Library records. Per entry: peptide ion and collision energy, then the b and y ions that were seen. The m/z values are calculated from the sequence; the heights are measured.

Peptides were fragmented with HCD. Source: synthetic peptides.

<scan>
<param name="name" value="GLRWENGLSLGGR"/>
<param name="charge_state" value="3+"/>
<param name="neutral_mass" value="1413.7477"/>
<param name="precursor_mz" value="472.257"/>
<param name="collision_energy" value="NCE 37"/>
<peaks>
<Peak mz="171.113" intensity="0.03" ion="b2"/>
<Peak mz="175.119" intensity="0.14" ion="y1"/>
<Peak mz="201.627" intensity="0.02" ion="y4^2"/>
<Peak mz="232.140" intensity="0.03" ion="y2"/>
<Peak mz="289.162" intensity="0.49" ion="y3"/>
<Peak mz="327.214" intensity="0.10" ion="b3"/>
<Peak mz="402.246" intensity="0.28" ion="y4"/>
<Peak mz="407.204" intensity="0.02" ion="b7^2"/>
<Peak mz="489.278" intensity="1.00" ion="y5"/>
<Peak mz="513.293" intensity="0.03" ion="b4"/>
<Peak mz="602.362" intensity="0.06" ion="y6"/>
<Peak mz="622.828" intensity="0.02" ion="y11^2"/>
<Peak mz="642.336" intensity="0.11" ion="b5"/>
<Peak mz="659.383" intensity="0.10" ion="y7"/>
<Peak mz="756.379" intensity="0.07" ion="b6"/>
<Peak mz="773.426" intensity="0.02" ion="y8"/>
<Peak mz="813.400" intensity="0.35" ion="b7"/>
<Peak mz="926.484" intensity="0.03" ion="b8"/>
<Peak mz="1013.516" intensity="0.01" ion="b9"/>
</peaks>
</scan>

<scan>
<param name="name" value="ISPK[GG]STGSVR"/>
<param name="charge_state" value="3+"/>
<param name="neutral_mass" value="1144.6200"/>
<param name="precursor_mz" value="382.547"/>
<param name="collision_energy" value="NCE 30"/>
<peaks>
<Peak mz="175.119" intensity="0.16" ion="y1"/>
<Peak mz="181.113" intensity="0.02" ion="y3^2"/>
<Peak mz="201.123" intensity="0.34" ion="b2"/>
<Peak mz="270.661" intensity="0.02" ion="b4^2"/>
<Peak mz="274.187" intensity="0.05" ion="y2"/>
<Peak mz="361.219" intensity="0.12" ion="y3"/>
<Peak mz="418.241" intensity="0.50" ion="y4"/>
<Peak mz="424.733" intensity="0.06" ion="y7^2"/>
<Peak mz="473.259" intensity="1.00" ion="y8^2"/>
<Peak mz="516.775" intensity="0.09" ion="y9^2"/>
<Peak mz="519.289" intensity="0.24" ion="y5"/>
<Peak mz="606.321" intensity="0.64" ion="y6"/>
<Peak mz="848.458" intensity="0.18" ion="y7"/>
</peaks>
</scan>

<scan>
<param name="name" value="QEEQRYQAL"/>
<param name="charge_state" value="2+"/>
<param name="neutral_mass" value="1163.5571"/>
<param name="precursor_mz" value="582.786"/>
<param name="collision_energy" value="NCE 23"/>
<peaks>
<Peak mz="132.102" intensity="0.60" ion="y1"/>
<Peak mz="203.139" intensity="1.00" ion="y2"/>
<Peak mz="258.108" intensity="0.42" ion="b2"/>
<Peak mz="331.198" intensity="0.14" ion="y3"/>
<Peak mz="387.151" intensity="0.19" ion="b3"/>
<Peak mz="417.691" intensity="0.37" ion="b6^2"/>
<Peak mz="481.720" intensity="0.60" ion="b7^2"/>
<Peak mz="494.261" intensity="0.07" ion="y4"/>
<Peak mz="517.239" intensity="1.00" ion="b8^2"/>
<Peak mz="650.362" intensity="0.33" ion="y5"/>
<Peak mz="671.311" intensity="0.08" ion="b5"/>
<Peak mz="778.421" intensity="0.37" ion="y6"/>
<Peak mz="834.374" intensity="0.26" ion="b6"/>
<Peak mz="907.463" intensity="0.77" ion="y7"/>
<Peak mz="962.433" intensity="0.34" ion="b7"/>
<Peak mz="1033.470" intensity="0.07" ion="b8"/>
<Peak mz="1036.506" intensity="0.12" ion="y8"/>
</peaks>
</scan>

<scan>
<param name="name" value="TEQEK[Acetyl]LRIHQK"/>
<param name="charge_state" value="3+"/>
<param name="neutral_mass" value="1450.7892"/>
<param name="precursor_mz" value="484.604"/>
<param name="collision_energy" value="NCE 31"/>
<peaks>
<Peak mz="147.113" intensity="0.09" ion="y1"/>
<Peak mz="231.098" intensity="0.34" ion="b2"/>
<Peak mz="275.171" intensity="0.14" ion="y2"/>
<Peak mz="341.211" intensity="0.04" ion="y5^2"/>
<Peak mz="359.156" intensity="0.01" ion="b3"/>
<Peak mz="397.753" intensity="0.06" ion="y6^2"/>
<Peak mz="412.230" intensity="0.09" ion="y3"/>
<Peak mz="482.806" intensity="0.19" ion="y7^2"/>
<Peak mz="525.314" intensity="0.05" ion="y4"/>
<Peak mz="547.327" intensity="0.45" ion="y8^2"/>
<Peak mz="611.357" intensity="1.00" ion="y9^2"/>
<Peak mz="653.349" intensity="0.01" ion="b10^2"/>
<Peak mz="675.878" intensity="0.41" ion="y10^2"/>
<Peak mz="681.415" intensity="0.07" ion="y5"/>
<Peak mz="794.500" intensity="0.06" ion="y6"/>
<Peak mz="964.605" intensity="0.08" ion="y7"/>
<Peak mz="1093.648" intensity="0.05" ion="y8"/>
</peaks>
</scan>

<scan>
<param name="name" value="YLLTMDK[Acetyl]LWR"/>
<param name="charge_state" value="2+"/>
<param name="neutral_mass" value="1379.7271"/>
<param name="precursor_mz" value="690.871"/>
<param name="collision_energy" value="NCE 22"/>
<peaks>
<Peak mz="175.119" intensity="0.14" ion="y1"/>
<Peak mz="277.155" intensity="0.89" ion="b2"/>
<Peak mz="361.198" intensity="0.25" ion="y2"/>
<Peak mz="390.239" intensity="0.33" ion="b3"/>
<Peak mz="445.731" intensity="0.02" ion="y6^2"/>
<Peak mz="474.282" intensity="0.10" ion="y3"/>
<Peak mz="491.286" intensity="0.16" ion="b4"/>
<Peak mz="496.255" intensity="0.05" ion="y7^2"/>
<Peak mz="552.797" intensity="0.65" ion="y8^2"/>
<Peak mz="609.339" intensity="0.09" ion="y9^2"/>
<Peak mz="622.327" intensity="0.08" ion="b5"/>
<Peak mz="644.388" intensity="0.09" ion="y4"/>
<Peak mz="737.354" intensity="0.05" ion="b6"/>
<Peak mz="759.415" intensity="0.37" ion="y5"/>
<Peak mz="890.455" intensity="0.48" ion="y6"/>
<Peak mz="907.459" intensity="0.04" ion="b7"/>
<Peak mz="991.503" intensity="1.00" ion="y7"/>
<Peak mz="1020.543" intensity="0.13" ion="b8"/>
<Peak mz="1104.587" intensity="0.98" ion="y8"/>
<Peak mz="1206.623" intensity="0.07" ion="b9"/>
<Peak mz="1217.671" intensity="0.04" ion="y9"/>
</peaks>
</scan>

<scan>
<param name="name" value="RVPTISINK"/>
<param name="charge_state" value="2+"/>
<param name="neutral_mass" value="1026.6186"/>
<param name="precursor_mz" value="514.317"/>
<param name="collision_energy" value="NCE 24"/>
<peaks>
<Peak mz="147.113" intensity="0.33" ion="y1"/>
<Peak mz="256.177" intensity="0.10" ion="b2"/>
<Peak mz="261.156" intensity="0.68" ion="y2"/>
<Peak mz="327.700" intensity="0.06" ion="b6^2"/>
<Peak mz="374.240" intensity="0.13" ion="y3"/>
<Peak mz="384.242" intensity="0.03" ion="b7^2"/>
<Peak mz="441.264" intensity="0.03" ion="b8^2"/>
<Peak mz="454.277" intensity="0.06" ion="b4"/>
<Peak mz="461.272" intensity="0.16" ion="y4"/>
<Peak mz="567.361" intensity="0.37" ion="b5"/>
<Peak mz="654.393" intensity="0.43" ion="b6"/>
<Peak mz="767.477" intensity="1.00" ion="b7"/>
<Peak mz="772.456" intensity="0.14" ion="y7"/>
<Peak mz="871.525" intensity="0.06" ion="y8"/>
<Peak mz="881.520" intensity="0.65" ion="b8"/>
</peaks>
</scan>

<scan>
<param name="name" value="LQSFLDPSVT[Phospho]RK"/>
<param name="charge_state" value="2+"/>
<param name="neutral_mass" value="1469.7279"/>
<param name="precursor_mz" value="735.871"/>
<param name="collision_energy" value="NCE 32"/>
<peaks>
<Peak mz="147.113" intensity="0.13" ion="y1"/>
<Peak mz="242.150" intensity="1.00" ion="b2"/>
<Peak mz="303.214" intensity="0.11" ion="y2"/>
<Peak mz="329.182" intensity="0.36" ion="b3"/>
<Peak mz="384.194" intensity="0.05" ion="y6^2"/>
<Peak mz="476.250" intensity="0.15" ion="b4"/>
<Peak mz="589.334" intensity="0.07" ion="b5"/>
<Peak mz="615.300" intensity="0.05" ion="y10^2"/>
<Peak mz="704.361" intensity="0.17" ion="b6"/>
<Peak mz="767.381" intensity="0.89" ion="y6"/>
<Peak mz="882.408" intensity="0.17" ion="y7"/>
<Peak mz="995.492" intensity="0.11" ion="y8"/>
<Peak mz="1142.561" intensity="0.08" ion="y9"/>
<Peak mz="1229.593" intensity="0.24" ion="y10"/>
</peaks>
</scan>

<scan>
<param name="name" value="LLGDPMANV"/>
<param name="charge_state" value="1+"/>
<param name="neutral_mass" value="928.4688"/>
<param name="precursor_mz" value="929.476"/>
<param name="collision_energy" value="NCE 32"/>
<peaks>
<Peak mz="227.175" intensity="0.19" ion="b2"/>
<Peak mz="232.129" intensity="0.07" ion="y2"/>
<Peak mz="284.197" intensity="0.04" ion="b3"/>
<Peak mz="303.166" intensity="0.13" ion="y3"/>
<Peak mz="399.224" intensity="0.30" ion="b4"/>
<Peak mz="434.207" intensity="0.06" ion="y4"/>
<Peak mz="496.277" intensity="0.10" ion="b5"/>
<Peak mz="531.260" intensity="1.00" ion="y5"/>
<Peak mz="627.317" intensity="0.23" ion="b6"/>
<Peak mz="646.286" intensity="0.03" ion="y6"/>
<Peak mz="698.354" intensity="0.31" ion="b7"/>
<Peak mz="703.308" intensity="0.02" ion="y7"/>
<Peak mz="812.397" intensity="0.10" ion="b8"/>
<Peak mz="816.392" intensity="0.02" ion="y8"/>
</peaks>
</scan>

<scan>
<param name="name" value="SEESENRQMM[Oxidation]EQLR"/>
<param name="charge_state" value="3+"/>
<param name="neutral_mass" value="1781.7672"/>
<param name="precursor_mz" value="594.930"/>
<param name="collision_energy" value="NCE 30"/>
<peaks>
<Peak mz="175.119" intensity="0.04" ion="y1"/>
<Peak mz="217.082" intensity="0.42" ion="b2"/>
<Peak mz="346.124" intensity="0.05" ion="b3"/>
<Peak mz="416.262" intensity="0.03" ion="y3"/>
<Peak mz="545.304" intensity="0.05" ion="y4"/>
<Peak mz="554.273" intensity="0.03" ion="y8^2"/>
<Peak mz="611.295" intensity="0.16" ion="y9^2"/>
<Peak mz="675.816" intensity="0.12" ion="y10^2"/>
<Peak mz="692.340" intensity="0.04" ion="y5"/>
<Peak mz="719.332" intensity="0.56" ion="y11^2"/>
<Peak mz="783.854" intensity="1.00" ion="y12^2"/>
<Peak mz="823.380" intensity="0.02" ion="y6"/>
<Peak mz="848.375" intensity="0.05" ion="y13^2"/>
<Peak mz="951.439" intensity="0.01" ion="y7"/>
</peaks>
</scan>

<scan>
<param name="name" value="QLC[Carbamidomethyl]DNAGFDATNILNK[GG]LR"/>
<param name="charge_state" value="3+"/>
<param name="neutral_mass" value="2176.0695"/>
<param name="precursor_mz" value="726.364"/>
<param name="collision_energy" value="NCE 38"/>
<peaks>
<Peak mz="175.119" intensity="0.22" ion="y1"/>
<Peak mz="242.150" intensity="0.07" ion="b2"/>
<Peak mz="288.203" intensity="0.13" ion="y2"/>
<Peak mz="402.181" intensity="0.04" ion="b3"/>
<Peak mz="517.208" intensity="0.02" ion="b4"/>
<Peak mz="530.341" intensity="0.16" ion="y3"/>
<Peak mz="631.250" intensity="0.06" ion="b5"/>
<Peak mz="644.384" intensity="0.63" ion="y4"/>
<Peak mz="702.288" intensity="0.06" ion="b6"/>
<Peak mz="757.468" intensity="1.00" ion="y5"/>
<Peak mz="759.309" intensity="0.09" ion="b7"/>
<Peak mz="870.552" intensity="0.30" ion="y6"/>
<Peak mz="906.377" intensity="0.02" ion="b8"/>
<Peak mz="984.595" intensity="0.35" ion="y7"/>
<Peak mz="1021.404" intensity="0.04" ion="b9"/>
<Peak mz="1085.643" intensity="0.22" ion="y8"/>
<Peak mz="1092.442" intensity="0.01" ion="b10"/>
<Peak mz="1156.680" intensity="0.10" ion="y9"/>
<Peak mz="1271.707" intensity="0.10" ion="y10"/>
<Peak mz="1418.775" intensity="0.02" ion="y11"/>
<Peak mz="1475.797" intensity="0.04" ion="y12"/>
</peaks>
</scan>

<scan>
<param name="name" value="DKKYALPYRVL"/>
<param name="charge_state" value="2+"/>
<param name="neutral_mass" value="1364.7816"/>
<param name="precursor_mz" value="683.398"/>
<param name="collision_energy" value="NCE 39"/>
<peaks>
<Peak mz="132.102" intensity="0.03" ion="y1"/>
<Peak mz="231.170" intensity="0.02" ion="y2"/>
<Peak mz="244.129" intensity="0.19" ion="b2"/>
<Peak mz="372.224" intensity="0.08" ion="b3"/>
<Peak mz="387.271" intensity="0.06" ion="y3"/>
<Peak mz="535.287" intensity="0.12" ion="b4"/>
<Peak mz="550.335" intensity="0.04" ion="y4"/>
<Peak mz="561.837" intensity="0.03" ion="y9^2"/>
<Peak mz="606.325" intensity="0.05" ion="b5"/>
<Peak mz="647.388" intensity="0.99" ion="y5"/>
<Peak mz="719.409" intensity="0.06" ion="b6"/>
<Peak mz="760.472" intensity="0.37" ion="y6"/>
<Peak mz="831.509" intensity="0.81" ion="y7"/>
<Peak mz="994.572" intensity="1.00" ion="y8"/>
<Peak mz="1122.667" intensity="0.23" ion="y9"/>
</peaks>
</scan>

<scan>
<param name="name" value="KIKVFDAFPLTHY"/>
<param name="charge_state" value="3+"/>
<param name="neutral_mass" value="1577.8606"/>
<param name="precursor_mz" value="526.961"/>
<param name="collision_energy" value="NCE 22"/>
<peaks>
<Peak mz="182.081" intensity="0.02" ion="y1"/>
<Peak mz="242.186" intensity="0.02" ion="b2"/>
<Peak mz="315.666" intensity="0.60" ion="y5^2"/>
<Peak mz="319.140" intensity="0.04" ion="y2"/>
<Peak mz="366.226" intensity="0.05" ion="b6^2"/>
<Peak mz="389.200" intensity="0.10" ion="y6^2"/>
<Peak mz="401.745" intensity="0.10" ion="b7^2"/>
<Peak mz="420.188" intensity="0.05" ion="y3"/>
<Peak mz="475.279" intensity="0.37" ion="b8^2"/>
<Peak mz="523.805" intensity="0.03" ion="b9^2"/>
<Peak mz="533.272" intensity="0.05" ion="y4"/>
<Peak mz="616.418" intensity="0.03" ion="b5"/>
<Peak mz="630.325" intensity="1.00" ion="y5"/>
<Peak mz="669.348" intensity="0.03" ion="y11^2"/>
<Peak mz="699.401" intensity="0.01" ion="b12^2"/>
<Peak mz="725.890" intensity="0.03" ion="y12^2"/>
<Peak mz="731.445" intensity="0.03" ion="b6"/>
<Peak mz="777.393" intensity="0.05" ion="y6"/>
<Peak mz="802.482" intensity="0.15" ion="b7"/>
<Peak mz="848.430" intensity="0.03" ion="y7"/>
<Peak mz="949.551" intensity="0.15" ion="b8"/>
</peaks>
</scan>